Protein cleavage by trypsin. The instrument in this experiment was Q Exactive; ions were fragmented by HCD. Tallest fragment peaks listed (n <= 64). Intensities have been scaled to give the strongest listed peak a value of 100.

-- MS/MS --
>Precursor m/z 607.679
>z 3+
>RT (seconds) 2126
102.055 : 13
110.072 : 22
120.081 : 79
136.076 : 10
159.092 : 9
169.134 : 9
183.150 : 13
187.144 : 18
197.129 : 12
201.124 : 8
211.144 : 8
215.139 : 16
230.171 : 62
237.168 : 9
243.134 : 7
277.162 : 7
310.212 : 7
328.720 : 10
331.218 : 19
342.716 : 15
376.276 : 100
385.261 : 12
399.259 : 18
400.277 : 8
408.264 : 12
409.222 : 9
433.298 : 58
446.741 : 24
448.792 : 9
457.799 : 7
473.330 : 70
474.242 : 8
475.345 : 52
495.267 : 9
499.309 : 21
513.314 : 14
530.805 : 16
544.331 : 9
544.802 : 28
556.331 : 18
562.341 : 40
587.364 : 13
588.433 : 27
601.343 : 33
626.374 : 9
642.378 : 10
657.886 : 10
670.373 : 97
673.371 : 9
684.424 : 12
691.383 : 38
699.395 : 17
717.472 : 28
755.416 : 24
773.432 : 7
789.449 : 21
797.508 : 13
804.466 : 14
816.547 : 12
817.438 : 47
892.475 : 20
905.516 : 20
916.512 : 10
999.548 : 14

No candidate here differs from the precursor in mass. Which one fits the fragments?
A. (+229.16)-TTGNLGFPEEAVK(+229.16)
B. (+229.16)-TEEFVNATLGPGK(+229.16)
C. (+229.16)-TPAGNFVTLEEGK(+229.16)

C
Match counts for b and y ions: 5 for A, 4 for B and 12 for C.

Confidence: firm, 99%
Fragment annotation: y1 = 376.276; b5 = 670.373; F immonium = 120.081; tag ion = 230.171; y2 = 433.298; b6 = 817.438; y3 = 562.341; y4 = 691.383; a6 = 789.449; b3 = 499.309; y6 = 905.516; b1 = 331.218; internal TL-CO = 187.144; b4 = 556.331; internal TL = 215.139; y5 = 804.466; b8-H2O = 999.548; E immonium = 102.055; internal TL-H2O = 197.129; a5 = 642.378; b7 = 916.512; y4-H2O = 673.371; y3-H2O = 544.331; a2 = 400.277; internal VT = 201.124; internal LE = 243.134